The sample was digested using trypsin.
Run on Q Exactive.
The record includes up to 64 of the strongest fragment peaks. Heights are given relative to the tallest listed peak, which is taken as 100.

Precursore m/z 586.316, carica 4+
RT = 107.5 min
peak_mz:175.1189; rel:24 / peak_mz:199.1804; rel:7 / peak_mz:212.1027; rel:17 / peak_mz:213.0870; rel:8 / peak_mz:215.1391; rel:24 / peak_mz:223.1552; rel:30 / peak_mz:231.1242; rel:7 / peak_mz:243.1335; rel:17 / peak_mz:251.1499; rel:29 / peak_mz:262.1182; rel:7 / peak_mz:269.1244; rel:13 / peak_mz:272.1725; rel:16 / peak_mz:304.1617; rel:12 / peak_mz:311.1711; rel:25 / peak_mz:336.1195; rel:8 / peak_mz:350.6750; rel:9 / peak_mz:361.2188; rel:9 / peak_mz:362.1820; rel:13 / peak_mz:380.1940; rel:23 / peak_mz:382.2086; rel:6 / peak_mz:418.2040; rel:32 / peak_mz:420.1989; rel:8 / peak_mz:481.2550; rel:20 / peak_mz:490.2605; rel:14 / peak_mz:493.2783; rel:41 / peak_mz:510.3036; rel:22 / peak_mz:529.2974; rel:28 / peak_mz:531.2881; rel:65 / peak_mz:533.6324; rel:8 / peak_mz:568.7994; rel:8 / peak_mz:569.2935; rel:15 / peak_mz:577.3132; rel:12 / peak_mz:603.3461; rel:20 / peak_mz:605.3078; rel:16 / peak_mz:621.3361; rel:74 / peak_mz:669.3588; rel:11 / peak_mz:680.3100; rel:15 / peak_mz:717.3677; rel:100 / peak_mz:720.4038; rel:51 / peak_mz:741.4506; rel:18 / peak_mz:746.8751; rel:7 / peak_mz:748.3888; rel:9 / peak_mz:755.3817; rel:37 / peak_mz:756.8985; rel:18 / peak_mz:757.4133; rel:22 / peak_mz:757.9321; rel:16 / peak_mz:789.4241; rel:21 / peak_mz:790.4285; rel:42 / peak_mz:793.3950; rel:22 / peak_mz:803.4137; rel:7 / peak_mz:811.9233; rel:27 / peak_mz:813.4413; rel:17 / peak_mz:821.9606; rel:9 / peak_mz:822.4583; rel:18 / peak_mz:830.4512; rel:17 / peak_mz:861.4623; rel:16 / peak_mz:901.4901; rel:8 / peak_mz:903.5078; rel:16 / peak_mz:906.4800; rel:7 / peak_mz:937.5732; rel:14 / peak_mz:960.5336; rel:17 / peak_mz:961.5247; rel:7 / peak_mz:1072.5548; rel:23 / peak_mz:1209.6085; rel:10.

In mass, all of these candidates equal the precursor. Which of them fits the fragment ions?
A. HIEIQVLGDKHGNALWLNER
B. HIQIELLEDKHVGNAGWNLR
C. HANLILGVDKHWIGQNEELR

A fits best. Ion matches (b and y): 24 for A, 6 for B and 1 for C.

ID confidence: firm
Identified fragments: y1 at 175.1189; y2 at 304.1617; y3 at 418.2040; y4 at 531.2881; y5 at 717.3677; y6 at 830.4512; y7 at 901.4901; y9 at 1072.5548; y10 at 1209.6085; y10++ at 605.3078; y11++ at 669.3588; y13++ at 755.3817; y14++ at 811.9233; y15++ at 861.4623; b2 at 251.1499; b3 at 380.1940; b4 at 493.2783; b5 at 621.3361; b5++ at 311.1711; b6 at 720.4038; b13+++ at 481.2550; b14++ at 756.8985; b15++ at 813.4413; b16++ at 906.4800; y5-NH3++ at 350.6750; y13-NH3++ at 746.8751; y14-NH3++ at 803.4137; b3-H2O at 362.1820; b14-NH3++ at 748.3888; a2 at 223.1552; internal IE-CO at 215.1391; internal IE at 243.1335